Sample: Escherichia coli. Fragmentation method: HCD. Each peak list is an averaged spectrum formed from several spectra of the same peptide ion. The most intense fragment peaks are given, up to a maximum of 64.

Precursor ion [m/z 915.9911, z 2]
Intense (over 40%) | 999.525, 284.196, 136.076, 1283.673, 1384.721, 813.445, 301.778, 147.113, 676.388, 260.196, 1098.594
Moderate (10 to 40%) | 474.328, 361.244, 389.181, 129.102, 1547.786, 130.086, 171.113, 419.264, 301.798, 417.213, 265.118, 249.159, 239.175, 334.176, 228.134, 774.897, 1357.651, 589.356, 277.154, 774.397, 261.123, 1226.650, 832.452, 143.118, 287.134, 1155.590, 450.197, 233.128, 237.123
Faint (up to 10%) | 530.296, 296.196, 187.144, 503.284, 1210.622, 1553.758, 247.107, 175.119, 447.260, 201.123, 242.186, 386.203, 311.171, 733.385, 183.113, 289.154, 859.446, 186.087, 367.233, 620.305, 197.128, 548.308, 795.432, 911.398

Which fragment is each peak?
- y1 +K, 147.113
- y2 +L, 260.196
- y3 +T, 361.244
- y4 +L, 474.328
- y5 +D, 589.356
- y6 +S, 676.388
- y7 +H, 813.445
- y8 +W, 999.525
- y9 +V, 1098.594
- y10 +Q, 1226.650
- y11 +G, 1283.673
- y12 +T, 1384.721
- y13 +Y, 1547.786
- y13 2+, 774.397
- y15 2+ +GI, 859.446
- b2 +IG, 171.113
- b3 +I, 284.196
- b4 +Y, 447.260
- b5 +T, 548.308
- b7 +GQ, 733.385
- b8 +V, 832.452
- b10 +WH, 1155.590
- b12 +SD, 1357.651
- y1-H2O, 129.102
- y1-NH3, 130.086
- y2-H2O, 242.186
- y7-H2O, 795.432
- b5-H2O, 530.296
- a2, 143.118
- a4, 419.264
- GQ internal, 186.087
- QV internal, 228.134
- YT-CO internal, 237.123
- YT-H2O internal, 247.107
- IY-CO internal, 249.159
- YT internal, 265.118
- IY internal, 277.154
- TGQ internal, 287.134
- GIY internal, 334.176
- TGQV internal, 386.203
- YTGQ internal, 450.197
- immonium Y, 136.076
- y13 2+ M+1, 774.897

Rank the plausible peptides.
IGIYTGQVWHSDLTLK
Est. probability: 99%
Lower-ranked matches: -